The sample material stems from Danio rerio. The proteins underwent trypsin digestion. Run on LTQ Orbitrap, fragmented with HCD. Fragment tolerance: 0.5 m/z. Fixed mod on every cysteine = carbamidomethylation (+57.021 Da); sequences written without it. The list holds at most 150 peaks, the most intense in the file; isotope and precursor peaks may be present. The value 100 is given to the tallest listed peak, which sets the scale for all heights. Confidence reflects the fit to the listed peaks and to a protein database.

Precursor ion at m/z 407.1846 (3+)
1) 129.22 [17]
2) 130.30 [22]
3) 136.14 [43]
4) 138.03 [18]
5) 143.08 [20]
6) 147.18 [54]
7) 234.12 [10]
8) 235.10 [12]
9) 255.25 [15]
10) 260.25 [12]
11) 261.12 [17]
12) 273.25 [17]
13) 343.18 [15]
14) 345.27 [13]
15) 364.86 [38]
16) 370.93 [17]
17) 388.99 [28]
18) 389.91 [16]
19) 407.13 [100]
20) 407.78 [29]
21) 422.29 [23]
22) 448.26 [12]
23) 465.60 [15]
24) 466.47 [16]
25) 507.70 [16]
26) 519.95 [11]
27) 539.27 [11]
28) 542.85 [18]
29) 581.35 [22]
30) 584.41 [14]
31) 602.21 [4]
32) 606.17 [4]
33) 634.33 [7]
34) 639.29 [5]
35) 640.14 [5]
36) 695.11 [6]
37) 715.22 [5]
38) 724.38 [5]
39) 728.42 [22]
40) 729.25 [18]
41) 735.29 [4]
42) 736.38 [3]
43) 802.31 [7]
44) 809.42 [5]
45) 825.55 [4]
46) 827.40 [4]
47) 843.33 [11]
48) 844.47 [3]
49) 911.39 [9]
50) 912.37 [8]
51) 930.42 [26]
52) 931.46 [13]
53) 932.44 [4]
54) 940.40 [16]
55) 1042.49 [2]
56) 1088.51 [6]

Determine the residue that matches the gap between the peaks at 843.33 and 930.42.
The spacing of 87.09 matches serine (S), whose residue mass is 87.03.

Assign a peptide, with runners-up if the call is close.
AAM[Oxidation]SDFDRYK (confidence 99%)

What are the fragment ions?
{"129.22": "y1-H2O+", "136.14": "imm(Y)", "143.08": "b2+", "147.18": "y1+", "364.86": "y5++", "422.29": "y6++", "448.26": "y3-H2O+", "465.60": "y7++", "466.47": "y3+", "539.27": "y8++", "581.35": "y4+", "639.29": "b6+", "728.42": "y5+", "825.55": "y6-H2O+", "843.33": "y6+", "844.47": "y6+ isotope", "930.42": "y7+", "931.46": "y7+ isotope"}

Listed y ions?
y1, y3, y4, y5, y6, y7 and y8.

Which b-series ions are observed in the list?
b2 and b6.